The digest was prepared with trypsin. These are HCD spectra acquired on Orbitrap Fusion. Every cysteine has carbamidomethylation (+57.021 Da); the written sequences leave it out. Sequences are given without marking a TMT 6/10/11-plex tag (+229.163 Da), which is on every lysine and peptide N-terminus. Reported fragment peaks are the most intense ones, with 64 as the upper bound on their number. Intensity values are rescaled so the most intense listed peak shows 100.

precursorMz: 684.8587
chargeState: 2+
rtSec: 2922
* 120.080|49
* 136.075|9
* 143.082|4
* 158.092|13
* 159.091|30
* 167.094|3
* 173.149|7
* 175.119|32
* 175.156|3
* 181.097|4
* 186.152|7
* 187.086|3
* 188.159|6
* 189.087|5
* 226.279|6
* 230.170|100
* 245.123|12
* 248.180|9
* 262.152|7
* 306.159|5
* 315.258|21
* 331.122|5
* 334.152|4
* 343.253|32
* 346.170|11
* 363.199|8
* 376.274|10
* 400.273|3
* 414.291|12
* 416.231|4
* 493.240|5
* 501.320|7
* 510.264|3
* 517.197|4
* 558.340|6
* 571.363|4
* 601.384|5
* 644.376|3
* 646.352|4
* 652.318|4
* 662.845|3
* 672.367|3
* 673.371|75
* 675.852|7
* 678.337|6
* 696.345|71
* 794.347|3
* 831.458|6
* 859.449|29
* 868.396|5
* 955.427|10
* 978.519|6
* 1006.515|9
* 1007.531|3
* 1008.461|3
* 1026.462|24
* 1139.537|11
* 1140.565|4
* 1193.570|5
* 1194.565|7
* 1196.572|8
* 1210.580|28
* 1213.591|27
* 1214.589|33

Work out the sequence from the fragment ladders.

The neutral mass of the precursor (m/z 684.8587, 2+) is 1367.703 Da.

We read the y series from the C-terminus, starting from water plus a proton (19.018):
y1 175.119: +156.101 = R
y2 262.152: +87.033 = S
y3 363.199: +101.047 = T
y4 510.264: +147.065 = F
y5 696.345: +186.081 = W
y7 868.396: +172.051 = a gap that fits D + G (order open)
y8 955.427: +87.031 = S
y9 1026.462: +71.035 = A
From the last y ion to the whole peptide (MH+): 342.25 = L/I with the terminal +229.16

In the b series, reading runs from the N-terminus and begins at a proton (1.007):
b1 343.253: +342.246 = L/I with the terminal +229.16
b2 414.291: +71.038 = A
b3 501.320: +87.029 = S
b4 558.340: +57.020 = G
b5 673.371: +115.031 = D
b6 859.449: +186.078 = W
b7 1006.515: +147.066 = F
From the last b ion up to MH+ less water: 344.18 = residues not identified by this step

The assignment is LASGDWFTSR, and calculation gives its mass as 1367.704 Da. Note that the steps do not separate L from I.

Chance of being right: 0.99
Labelled peaks: 120.08 [immonium F], 158.09 [y1-NH3], 159.09 [immonium W], 175.12 [y1], 189.09 [TS internal], 230.17 [cleaved tag], 245.12 [y2-NH3], 262.15 [y2], 306.16 [WF-CO internal], 315.26 [a1], 331.12 [ASGD internal], 334.15 [WF internal], 343.25 [b1], 346.17 [y3-NH3], 363.20 [y3], 414.29 [b2], 493.24 [y4-NH3], 501.32 [b3], 510.26 [y4], 558.34 [b4], 673.37 [b5], 675.85 [precursor-H2O++], 678.34 [y5-H2O], 696.35 [y5], 794.35 [y6-NH3], 831.46 [a6], 859.45 [b6], 868.40 [y7], 955.43 [y8], 978.52 [a7], 1006.52 [b7], 1008.46 [y9-H2O], 1026.46 [y9]